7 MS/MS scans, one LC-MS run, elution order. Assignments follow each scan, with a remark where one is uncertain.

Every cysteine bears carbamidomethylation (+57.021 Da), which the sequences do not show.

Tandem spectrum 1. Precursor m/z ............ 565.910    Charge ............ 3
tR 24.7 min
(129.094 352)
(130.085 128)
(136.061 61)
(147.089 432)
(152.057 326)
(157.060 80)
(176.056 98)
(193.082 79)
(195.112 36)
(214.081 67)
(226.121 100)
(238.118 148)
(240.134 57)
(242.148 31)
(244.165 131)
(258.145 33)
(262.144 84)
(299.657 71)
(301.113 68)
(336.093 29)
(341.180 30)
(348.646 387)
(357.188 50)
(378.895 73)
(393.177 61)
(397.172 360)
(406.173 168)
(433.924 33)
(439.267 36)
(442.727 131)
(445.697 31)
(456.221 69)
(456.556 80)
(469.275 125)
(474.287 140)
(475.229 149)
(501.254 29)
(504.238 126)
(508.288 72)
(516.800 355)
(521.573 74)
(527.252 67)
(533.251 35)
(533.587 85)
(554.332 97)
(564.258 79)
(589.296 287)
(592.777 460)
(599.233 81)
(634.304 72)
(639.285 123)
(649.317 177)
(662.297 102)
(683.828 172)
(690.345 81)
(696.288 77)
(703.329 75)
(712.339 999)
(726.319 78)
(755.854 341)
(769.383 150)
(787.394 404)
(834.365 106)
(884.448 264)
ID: SSGS[+79.9663]LGHRPSQEMDK (0.98)
Calculated monoisotopic mass: 1694.7083 Da
Backbone bonds with an ion: 6 of 14
From protein: Centrosomal protein of 170 kDa (CEP170, Q5SW79)
Protein positions: 463-477
Species: Homo sapiens
What each peak is: y2 = 262.144; y3 = 393.177; y7 = 834.365; y9^2+ = 564.258; y10^2+ = 592.777; y11^2+ = 649.317; y1-17 = 130.085; y12-98^2+ = 683.828; y13-98^2+ = 712.339; y14-98^2+ = 755.854; b2-18 = 157.060; b3-18 = 214.081; b4-98 = 301.113; b14-98^2+ = 726.319; precursor-98^3+ = 533.251

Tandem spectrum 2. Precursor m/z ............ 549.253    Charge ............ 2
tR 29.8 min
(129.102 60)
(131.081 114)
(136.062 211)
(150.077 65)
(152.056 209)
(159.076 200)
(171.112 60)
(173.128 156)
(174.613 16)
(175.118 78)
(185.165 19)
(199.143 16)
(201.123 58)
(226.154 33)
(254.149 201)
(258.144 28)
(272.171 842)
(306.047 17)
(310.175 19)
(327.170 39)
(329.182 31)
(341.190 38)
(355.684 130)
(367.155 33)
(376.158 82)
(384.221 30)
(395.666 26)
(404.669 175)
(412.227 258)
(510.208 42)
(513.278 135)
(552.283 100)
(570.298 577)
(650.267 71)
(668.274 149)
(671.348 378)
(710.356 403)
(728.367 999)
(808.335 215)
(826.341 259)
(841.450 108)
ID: ASLGTGTAS[+79.9663]PR (0.99)
Calculated monoisotopic mass: 1096.4914 Da
Backbone bonds with an ion: 6 of 10
From protein: Bridging integrator 2 (BIN2, Q9UBW5)
Protein positions: 450-460
Species: Homo sapiens
What each peak is: y1 = 175.118; y2 = 272.171; y4 = 510.208; y6 = 668.274; b2 = 159.076; b4 = 329.182; b9 = 826.341; y3-98 = 341.190; y4-98 = 412.227; y5-98 = 513.278; y6-18 = 650.267; y7-98 = 671.348; y7-18^2+ = 376.158; y8-18^2+ = 404.669; y9-98 = 841.450; b3-18 = 254.149; a2 = 131.081; int(LG) = 171.112; int(SL-28) = 173.128; int(SL) = 201.123; int(SLG) = 258.144

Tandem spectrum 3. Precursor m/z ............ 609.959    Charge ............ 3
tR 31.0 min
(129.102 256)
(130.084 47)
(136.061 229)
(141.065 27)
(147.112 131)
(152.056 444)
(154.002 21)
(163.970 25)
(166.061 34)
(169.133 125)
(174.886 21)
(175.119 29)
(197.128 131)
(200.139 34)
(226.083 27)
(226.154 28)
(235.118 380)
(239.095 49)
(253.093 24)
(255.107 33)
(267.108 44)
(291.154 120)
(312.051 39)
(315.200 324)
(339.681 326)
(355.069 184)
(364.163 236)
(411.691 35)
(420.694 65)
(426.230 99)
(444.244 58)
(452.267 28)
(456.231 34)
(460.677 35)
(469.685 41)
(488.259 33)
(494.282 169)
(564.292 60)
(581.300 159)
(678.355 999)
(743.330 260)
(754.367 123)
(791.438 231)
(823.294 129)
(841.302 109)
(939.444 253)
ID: ANS[+79.9663]KSEGSPVLPHEPAK (0.50); or ANSKS[+79.9663]EGSPVLPHEPAK (0.25); or ANSKSEGS[+79.9663]PVLPHEPAK (0.20)
The site of the modification is ambiguous.
From protein: TRAF2 and NCK-interacting protein kinase (TNIK, Q9UKE5)
Protein positions: 762-778
Species: Homo sapiens
What each peak is, taking the likeliest candidate: y1 = 147.112; y3 = 315.200; y4 = 444.244; y5 = 581.300; y5^2+ = 291.154; y6 = 678.355; y6^2+ = 339.681; y7 = 791.438; y9^2+ = 494.282; b8 = 841.302; b9^2+ = 469.685; y1-18 = 129.102; y2-18 = 200.139; y4-18 = 426.230; b3-98 = 255.107; b8-98 = 743.330; b8-18 = 823.294; b9-98^2+ = 420.694; b9-18^2+ = 460.677; b10-98 = 939.444; int(PV-28) = 169.133; int(PV) = 197.128; int(PH) = 235.118; int(HE) = 267.108; int(PHE) = 364.163

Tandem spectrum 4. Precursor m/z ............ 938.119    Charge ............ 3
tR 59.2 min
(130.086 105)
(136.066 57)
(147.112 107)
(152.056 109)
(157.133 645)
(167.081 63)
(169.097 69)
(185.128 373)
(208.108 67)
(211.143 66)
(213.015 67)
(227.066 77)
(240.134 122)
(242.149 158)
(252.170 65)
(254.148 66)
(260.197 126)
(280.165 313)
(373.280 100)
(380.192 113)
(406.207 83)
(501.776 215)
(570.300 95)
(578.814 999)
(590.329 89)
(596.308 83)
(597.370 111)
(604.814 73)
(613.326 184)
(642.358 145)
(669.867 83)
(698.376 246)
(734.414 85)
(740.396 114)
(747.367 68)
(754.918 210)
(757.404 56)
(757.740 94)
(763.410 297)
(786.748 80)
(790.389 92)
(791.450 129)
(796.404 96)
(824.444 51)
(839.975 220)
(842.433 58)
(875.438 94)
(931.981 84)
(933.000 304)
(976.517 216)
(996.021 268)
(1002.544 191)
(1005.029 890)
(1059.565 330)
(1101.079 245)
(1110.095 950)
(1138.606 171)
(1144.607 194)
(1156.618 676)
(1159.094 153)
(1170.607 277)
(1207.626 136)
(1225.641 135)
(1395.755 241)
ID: AIGSS[+79.9663]PLGSGEGLLGLS[+79.9663]PGPNGHSHLLK (0.80); or AIGS[+79.9663]SPLGSGEGLLGLS[+79.9663]PGPNGHSHLLK (0.15)
The site of the modification is ambiguous.
From protein: Ribonucleoprotein PTB-binding 1 (RAVER1, Q8IY67)
Protein positions: 508-535
Species: Homo sapiens
What each peak is, taking the likeliest candidate: y1 = 147.112; y2 = 260.197; y3 = 373.280; y5 = 597.370; y7 = 791.450; y9 = 1002.544; y9^2+ = 501.776; y10 = 1059.565; y11 = 1156.618; y11^2+ = 578.814; y14^2+ = 747.367; y23^2+ = 1159.094; b2 = 185.128; b3 = 242.149; y1-17 = 130.086; y11-18 = 1138.606; y11-17^2+ = 570.300; y12-98 = 1225.641; y12-98^2+ = 613.326; y13-98^2+ = 669.867; y14-98 = 1395.755; y14-98^2+ = 698.376; y15-98^2+ = 754.918; y17-98^2+ = 839.975; y19-98^2+ = 933.000; y20-98^2+ = 976.517; y21-98^2+ = 1005.029; y23-98^2+ = 1110.095; a2 = 157.133; int(PL) = 211.143

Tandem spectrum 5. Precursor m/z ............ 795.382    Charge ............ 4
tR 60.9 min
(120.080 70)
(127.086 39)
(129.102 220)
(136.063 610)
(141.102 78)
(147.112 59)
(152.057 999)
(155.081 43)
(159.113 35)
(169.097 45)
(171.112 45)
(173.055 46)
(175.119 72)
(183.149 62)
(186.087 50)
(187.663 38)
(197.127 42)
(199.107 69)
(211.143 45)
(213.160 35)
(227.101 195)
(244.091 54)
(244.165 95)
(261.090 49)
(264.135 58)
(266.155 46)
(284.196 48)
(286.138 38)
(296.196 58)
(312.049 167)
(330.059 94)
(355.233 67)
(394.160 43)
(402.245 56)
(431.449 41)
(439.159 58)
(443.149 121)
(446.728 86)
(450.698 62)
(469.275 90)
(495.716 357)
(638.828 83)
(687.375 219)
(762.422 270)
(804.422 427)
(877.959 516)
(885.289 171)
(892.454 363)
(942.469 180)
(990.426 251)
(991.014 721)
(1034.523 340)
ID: RGS[+79.9663]M[+15.9949]NNELLSPEFGPVRDPLADGVEGLGR (0.90)
Calculated monoisotopic mass: 3177.4914 Da
Backbone bonds with an ion: 8 of 28
From protein: Membrane-associated phosphatidylinositol transfer protein 1 (PITPNM1, O00562)
Protein positions: 591-619
Species: Homo sapiens
What each peak is: y1 = 175.119; y4 = 402.245; y7 = 687.375; y16^2+ = 804.422; y17^2+ = 877.959; y19^2+ = 991.014; y20^2+ = 1034.523; b7 = 885.289; b7^2+ = 443.149; b7-98^2+ = 394.160; b8-98^2+ = 450.698; int(ADG) = 244.091; int(GVE) = 286.138; Imm-F = 120.080

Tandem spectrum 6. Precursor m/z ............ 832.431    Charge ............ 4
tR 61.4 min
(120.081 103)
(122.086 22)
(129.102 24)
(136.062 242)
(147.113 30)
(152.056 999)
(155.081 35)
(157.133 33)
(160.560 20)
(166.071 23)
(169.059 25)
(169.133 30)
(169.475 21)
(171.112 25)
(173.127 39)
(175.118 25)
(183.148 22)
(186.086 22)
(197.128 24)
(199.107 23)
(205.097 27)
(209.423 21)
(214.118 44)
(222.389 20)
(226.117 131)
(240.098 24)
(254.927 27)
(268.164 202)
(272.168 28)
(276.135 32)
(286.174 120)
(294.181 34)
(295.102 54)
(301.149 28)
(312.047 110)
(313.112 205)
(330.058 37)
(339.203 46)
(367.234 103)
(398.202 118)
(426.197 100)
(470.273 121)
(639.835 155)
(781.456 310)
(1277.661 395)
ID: QGSGLFSNVLISGHGPGAHPQLPLT[+79.9663]PLTPTPR (0.45); or QGSGLFSNVLIS[+79.9663]GHGPGAHPQLPLTPLTPTPR (0.05); or QGSGLFS[+79.9663]NVLISGHGPGAHPQLPLTPLTPTPR (0.05); or other (0.45)
The site of the modification is ambiguous.
What each peak is, taking the likeliest candidate: y1 = 175.118; y2 = 272.168; y4 = 470.273; y7 = 781.456; b2 = 186.086; b2-17 = 169.059; b4-17 = 313.112; b5-17 = 426.197; int(PGA) = 226.117; int(SNV) = 301.149; int(PQL) = 339.203; Imm-F = 120.081

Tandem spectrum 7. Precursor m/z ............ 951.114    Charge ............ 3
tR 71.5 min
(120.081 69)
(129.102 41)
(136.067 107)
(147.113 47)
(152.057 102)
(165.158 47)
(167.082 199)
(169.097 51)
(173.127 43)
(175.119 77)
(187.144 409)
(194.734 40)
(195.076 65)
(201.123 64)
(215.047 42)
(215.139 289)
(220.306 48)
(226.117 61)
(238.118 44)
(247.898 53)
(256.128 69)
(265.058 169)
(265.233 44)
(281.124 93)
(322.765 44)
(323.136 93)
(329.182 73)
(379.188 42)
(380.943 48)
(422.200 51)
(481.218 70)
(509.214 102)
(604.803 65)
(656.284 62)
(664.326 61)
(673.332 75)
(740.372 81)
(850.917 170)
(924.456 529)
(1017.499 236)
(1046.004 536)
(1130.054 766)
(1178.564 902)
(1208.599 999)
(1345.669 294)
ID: TLNPS[+79.9663]PAGWFVQQHPELELMSSFR (0.99)
Calculated monoisotopic mass: 2850.3201 Da
Backbone bonds with an ion: 11 of 23
From protein: Serine/threonine-protein kinase 11-interacting protein (STK11IP, Q8N1F8)
Protein positions: 400-423
Species: Homo sapiens
What each peak is: y1 = 175.119; y6 = 740.372; y10 = 1208.599; y10^2+ = 604.803; y11 = 1345.669; y11^2+ = 673.332; y14^2+ = 850.917; y15^2+ = 924.456; y16^2+ = 1017.499; y17^2+ = 1046.004; y19^2+ = 1130.054; b2 = 215.139; b3 = 329.182; y11-18^2+ = 664.326; a2 = 187.144; int(PA) = 169.097; int(PAG) = 226.117; int(PS[+79.9663]) = 265.058; Imm-F = 120.081

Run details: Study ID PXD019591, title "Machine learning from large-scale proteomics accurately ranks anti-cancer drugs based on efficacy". Species: Homo sapiens. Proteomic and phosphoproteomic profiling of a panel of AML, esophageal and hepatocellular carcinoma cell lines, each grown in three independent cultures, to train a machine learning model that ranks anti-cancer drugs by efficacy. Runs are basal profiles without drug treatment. Sample details: material: cancer cell line. Proteins were proteolysed with trypsin. Data were collected on Q Exactive Plus.